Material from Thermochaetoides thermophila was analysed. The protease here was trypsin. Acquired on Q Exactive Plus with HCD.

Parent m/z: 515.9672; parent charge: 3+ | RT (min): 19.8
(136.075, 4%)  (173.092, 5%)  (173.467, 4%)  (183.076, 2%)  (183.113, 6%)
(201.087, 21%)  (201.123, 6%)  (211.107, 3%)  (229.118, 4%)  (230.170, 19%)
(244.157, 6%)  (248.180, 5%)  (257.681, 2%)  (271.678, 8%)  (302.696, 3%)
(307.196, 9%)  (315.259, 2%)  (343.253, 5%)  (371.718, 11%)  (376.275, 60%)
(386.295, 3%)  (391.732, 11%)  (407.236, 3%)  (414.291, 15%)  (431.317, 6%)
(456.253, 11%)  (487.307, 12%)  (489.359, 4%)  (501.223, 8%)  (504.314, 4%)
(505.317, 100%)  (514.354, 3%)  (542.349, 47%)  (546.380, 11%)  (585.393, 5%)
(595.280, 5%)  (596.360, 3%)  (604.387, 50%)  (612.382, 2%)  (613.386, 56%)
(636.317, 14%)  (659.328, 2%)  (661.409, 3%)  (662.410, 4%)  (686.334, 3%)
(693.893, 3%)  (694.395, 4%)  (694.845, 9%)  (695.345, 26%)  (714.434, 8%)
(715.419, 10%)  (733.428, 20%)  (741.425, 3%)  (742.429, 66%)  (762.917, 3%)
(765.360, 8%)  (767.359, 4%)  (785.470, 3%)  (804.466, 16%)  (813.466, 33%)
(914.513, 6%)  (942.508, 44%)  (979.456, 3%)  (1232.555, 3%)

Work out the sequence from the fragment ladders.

For precursor m/z 515.9672 and charge 3+: neutral mass 1544.880 Da.

Series: y; read from: C-terminus; start: water plus a proton (19.018):
y1 376.275: +357.257 = K(+229.16)
y2 505.317: +129.042 = E
y3 604.387: +99.070 = V
y4 733.428: +129.041 = E
y5 804.466: +71.038 = A
Taking the last y ion from MH+ leaves 741.42 = an open gap

b ions: N-terminus first, starting mass one proton (1.007):
b1 343.253: +342.246 = L/I with the terminal +229.16
b2 414.291: +71.038 = A
b3 542.349: +128.058 = Q
b4 613.386: +71.037 = A
b5 742.429: +129.043 = E
b6 813.466: +71.037 = A
b7 942.508: +129.042 = E
From the final b ion to the whole peptide (MH+ minus water): 585.37 = an open gap

The matched peptide is [+229.1629]-LAQAEAEVEK[+229.1629], calculated mass 1544.882 Da. The masses do not tell L from I, so that choice is not read from the ladders.

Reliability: 0.99
Identified fragments: 173.092 (AE-CO internal); 183.076 (AE-H2O internal); 201.087 (AE internal); 201.123 (EV-CO internal); 211.107 (EV-H2O internal); 229.118 (EV internal); 230.170 (cleaved tag); 244.157 (y2-H2O(2+)); 302.696 (y3(2+)); 315.259 (a1); 343.253 (b1); 376.275 (y1); 386.295 (a2); 414.291 (b2); 487.307 (y2-H2O); 505.317 (y2); 514.354 (a3); 542.349 (b3); 585.393 (a4); 596.360 (b4-NH3); 604.387 (y3); 613.386 (b4); 714.434 (a5); 715.419 (y4-H2O); 733.428 (y4); 742.429 (b5); 785.470 (a6); 804.466 (y5); 813.466 (b6); 914.513 (a7); 942.508 (b7)